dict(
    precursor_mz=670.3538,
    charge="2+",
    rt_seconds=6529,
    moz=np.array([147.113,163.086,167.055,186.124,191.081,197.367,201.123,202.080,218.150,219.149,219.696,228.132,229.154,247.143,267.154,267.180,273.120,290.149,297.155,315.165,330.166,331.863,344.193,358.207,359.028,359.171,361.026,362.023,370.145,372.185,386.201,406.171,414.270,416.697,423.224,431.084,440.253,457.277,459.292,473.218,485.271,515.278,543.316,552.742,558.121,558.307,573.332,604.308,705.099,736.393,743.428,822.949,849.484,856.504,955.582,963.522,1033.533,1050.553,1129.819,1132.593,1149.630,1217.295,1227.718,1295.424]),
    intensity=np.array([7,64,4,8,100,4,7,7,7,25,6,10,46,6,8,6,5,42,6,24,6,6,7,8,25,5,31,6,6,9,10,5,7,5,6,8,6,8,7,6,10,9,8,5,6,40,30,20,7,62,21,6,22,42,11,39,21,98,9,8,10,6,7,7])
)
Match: [Carbamyl]-FVSNLYNQLAK
ID confidence: secure
Other candidates: none close
Mods: carbamylation on the N-terminus
Molecular formula: C61H94N16O18
Calculated mass: 1338.6932 Da
Share of listed intensity explained: 57%
Backbone bonds with an ion: 9 of 10
Protein: Rho GTPase-activating protein 35 (ARHGAP35, Q9NRY4)
Organism: Homo sapiens
Residues the ladder does not order: Q8-L9
Peak annotations: 147.113 is y(1), 163.086 is a(1), 191.081 is b(1), 201.123 is y(2)-NH3, 202.080 is int SN, 218.150 is y(2), 228.132 is int NL, 290.149 is b(2), 297.155 is int SNL-H2O, 315.165 is int SNL, 359.171 is b(3)-H2O, 406.171 is int YNQ, 459.292 is y(4), 473.218 is b(4)-H2O, 573.332 is y(5), 604.308 is b(5), 736.393 is y(6), 849.484 is y(7), 963.522 is y(8), 1033.533 is y(9)-NH3, 1050.553 is y(9), 1132.593 is y(10)-NH3, 1149.630 is y(10)

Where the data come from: This sample is of Homo sapiens origin. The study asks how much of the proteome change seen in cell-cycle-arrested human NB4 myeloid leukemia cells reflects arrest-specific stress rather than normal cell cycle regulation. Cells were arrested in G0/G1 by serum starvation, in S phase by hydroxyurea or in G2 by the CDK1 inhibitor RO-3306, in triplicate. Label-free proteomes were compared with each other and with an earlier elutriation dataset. Sample details: strain: NB4; material: cells; medium: RPMI-1640; method: label-free nanoLC-MS/MS, Q Exactive, Top10 HCD. Cleaved with trypsin. Ions fragmented via HCD.